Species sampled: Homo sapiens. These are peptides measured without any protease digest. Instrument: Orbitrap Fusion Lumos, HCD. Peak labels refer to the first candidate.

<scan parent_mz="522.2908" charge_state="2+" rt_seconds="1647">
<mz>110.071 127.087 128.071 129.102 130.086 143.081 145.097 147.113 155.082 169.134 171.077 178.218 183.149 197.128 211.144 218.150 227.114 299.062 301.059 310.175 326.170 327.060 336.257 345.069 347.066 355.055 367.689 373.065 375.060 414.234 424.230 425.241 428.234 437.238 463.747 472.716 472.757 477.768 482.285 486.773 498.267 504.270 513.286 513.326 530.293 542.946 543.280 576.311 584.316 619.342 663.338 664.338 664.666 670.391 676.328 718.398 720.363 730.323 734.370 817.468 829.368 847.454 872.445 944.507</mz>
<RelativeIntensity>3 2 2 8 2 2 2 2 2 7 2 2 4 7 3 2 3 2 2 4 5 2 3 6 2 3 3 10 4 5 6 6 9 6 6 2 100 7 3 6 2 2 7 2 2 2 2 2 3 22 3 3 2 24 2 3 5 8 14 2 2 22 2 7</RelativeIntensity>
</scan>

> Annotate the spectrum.
imm. H at 110.071 | a2+ at 169.134 | internal PL-CO at 183.149 | b2+ at 197.128 | internal PL at 211.144 | y2+ at 227.114 | y5++ at 310.175 | internal PLD at 326.170 | y6++ at 367.689 | y7++ at 424.230 | b4+ at 425.241 | y8-H2O++ at 463.747 | y8++ at 472.757 | b8++ at 477.768 | y4+ at 482.285 | p-H2O++ at 513.286 | internal HRVH at 530.293 | y5+ at 619.342 | b6+ at 718.398 | y6+ at 734.370 | b7+ at 817.468 | y7+ at 847.454 | y8+ at 944.507

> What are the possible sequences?
VPLDHRVHA
Conf.: 0.99
Alternative assignments: none in contention

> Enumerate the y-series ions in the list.
y2, y4, y5, y6, y7 and y8.